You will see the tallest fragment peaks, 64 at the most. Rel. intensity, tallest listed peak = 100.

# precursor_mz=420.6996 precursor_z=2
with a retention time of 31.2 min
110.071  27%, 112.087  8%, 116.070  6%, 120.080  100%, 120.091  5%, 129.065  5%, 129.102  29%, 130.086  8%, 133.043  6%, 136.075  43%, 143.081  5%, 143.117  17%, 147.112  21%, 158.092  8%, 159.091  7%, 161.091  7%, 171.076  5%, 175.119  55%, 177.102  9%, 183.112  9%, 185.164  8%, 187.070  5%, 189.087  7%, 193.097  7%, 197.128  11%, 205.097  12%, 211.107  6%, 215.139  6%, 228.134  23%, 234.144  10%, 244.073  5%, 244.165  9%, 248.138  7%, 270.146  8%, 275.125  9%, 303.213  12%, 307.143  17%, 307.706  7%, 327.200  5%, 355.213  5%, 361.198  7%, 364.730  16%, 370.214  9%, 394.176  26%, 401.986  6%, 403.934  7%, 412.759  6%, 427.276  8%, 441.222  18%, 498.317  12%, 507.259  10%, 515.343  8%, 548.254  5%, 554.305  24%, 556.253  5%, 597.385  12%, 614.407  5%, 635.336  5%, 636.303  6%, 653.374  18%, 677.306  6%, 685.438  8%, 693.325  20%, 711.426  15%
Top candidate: FGEISC[+57.0215]K [secure, 99%]
Mods: carbamidomethylation on C6 | Calculated mass: 839.3847 Da | Mass error: -0.1 ppm | Measured neutral mass: 839.385 Da | Order taken from the database: none
Matched peaks: 120.080 is immonium F, 129.102 is y1-H2O, 130.086 is y1-NH3, 133.043 is immonium C(cam), 147.112 is y1, 177.102 is a2, 205.097 is b2, 307.143 is y2, 394.176 is y3, 507.259 is y4, 636.303 is y5, 693.325 is y6

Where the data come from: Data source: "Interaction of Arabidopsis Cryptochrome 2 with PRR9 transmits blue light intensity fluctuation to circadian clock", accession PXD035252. Sample species: Arabidopsis thaliana. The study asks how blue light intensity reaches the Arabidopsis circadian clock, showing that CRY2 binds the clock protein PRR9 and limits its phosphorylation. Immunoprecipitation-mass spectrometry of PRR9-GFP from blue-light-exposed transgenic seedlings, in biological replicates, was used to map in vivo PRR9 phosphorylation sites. Recorded for this sample: genotype: PRR9:PRR9-GFP transgenic; material: seedlings; treatment: blue light 40 µmol m-2 s-1; time: 5 h blue light from ZT0 (ZT5); medium: MS medium with 3% sucrose; extract: GFP-Trap immunoprecipitation of PRR9-GFP, on-bead trypsin digest. Peptides were produced with trypsin as the protease. Mass spectrometer: Orbitrap Fusion Lumos. Fragmentation method: HCD.